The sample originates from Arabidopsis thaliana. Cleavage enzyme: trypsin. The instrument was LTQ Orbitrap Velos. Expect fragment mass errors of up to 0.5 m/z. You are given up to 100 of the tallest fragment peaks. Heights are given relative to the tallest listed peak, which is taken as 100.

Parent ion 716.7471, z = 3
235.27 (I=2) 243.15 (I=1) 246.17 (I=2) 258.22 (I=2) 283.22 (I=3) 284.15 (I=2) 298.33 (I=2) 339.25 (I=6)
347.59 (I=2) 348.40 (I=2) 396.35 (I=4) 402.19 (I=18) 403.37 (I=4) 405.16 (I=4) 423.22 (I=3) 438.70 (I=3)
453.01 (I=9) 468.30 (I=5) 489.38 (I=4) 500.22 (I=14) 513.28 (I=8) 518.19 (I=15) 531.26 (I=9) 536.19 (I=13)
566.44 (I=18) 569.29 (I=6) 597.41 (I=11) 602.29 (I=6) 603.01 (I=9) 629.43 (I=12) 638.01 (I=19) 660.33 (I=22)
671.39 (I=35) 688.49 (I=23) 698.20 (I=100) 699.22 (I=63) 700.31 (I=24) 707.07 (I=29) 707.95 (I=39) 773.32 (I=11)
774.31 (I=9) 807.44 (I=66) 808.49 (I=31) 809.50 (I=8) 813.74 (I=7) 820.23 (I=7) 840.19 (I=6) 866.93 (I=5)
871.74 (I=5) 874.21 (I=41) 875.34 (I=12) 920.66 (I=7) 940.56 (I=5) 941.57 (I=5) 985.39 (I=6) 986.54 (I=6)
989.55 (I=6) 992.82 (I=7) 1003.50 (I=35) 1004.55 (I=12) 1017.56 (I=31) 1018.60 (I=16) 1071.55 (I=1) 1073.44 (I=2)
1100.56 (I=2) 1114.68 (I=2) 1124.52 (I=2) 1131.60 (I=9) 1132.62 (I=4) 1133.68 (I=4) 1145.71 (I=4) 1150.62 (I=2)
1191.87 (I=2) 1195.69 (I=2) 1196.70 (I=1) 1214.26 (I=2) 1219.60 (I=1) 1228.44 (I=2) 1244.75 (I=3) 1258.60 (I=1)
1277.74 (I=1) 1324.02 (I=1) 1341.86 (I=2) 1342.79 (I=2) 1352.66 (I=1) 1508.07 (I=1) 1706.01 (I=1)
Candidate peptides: {"LLDRVPIPIKETLEEPSAK": "almost certain"}
Chemical formula: C97H166N24O30; Explained intensity: 51%; Neutral mass: 2147.219 Da
Peak labels:
- b(6)++, 347.59
- y(4), 402.19
- y(4) isotope, 403.37
- b(8)++, 453.01
- b(9)-H2O++, 500.22
- y(5)-H2O, 513.28
- y(14)+++, 518.19
- y(5), 531.26
- y(10)++, 566.44
- a(5), 569.29
- b(5), 597.41
- y(16)+++, 603.01
- b(11)++, 638.01
- y(6), 660.33
- y(12)++, 671.39
- b(12)++, 688.49
- y(7), 773.32
- b(7), 807.44
- b(7) isotope, 808.49
- b(15)++, 874.21
- y(9)-H2O, 985.39
- y(9), 1003.50
- y(9) isotope, 1004.55
- b(9), 1017.56
- b(9) isotope, 1018.60
- y(10), 1131.60
- y(10) isotope, 1132.62
- b(10), 1145.71
- y(11), 1244.75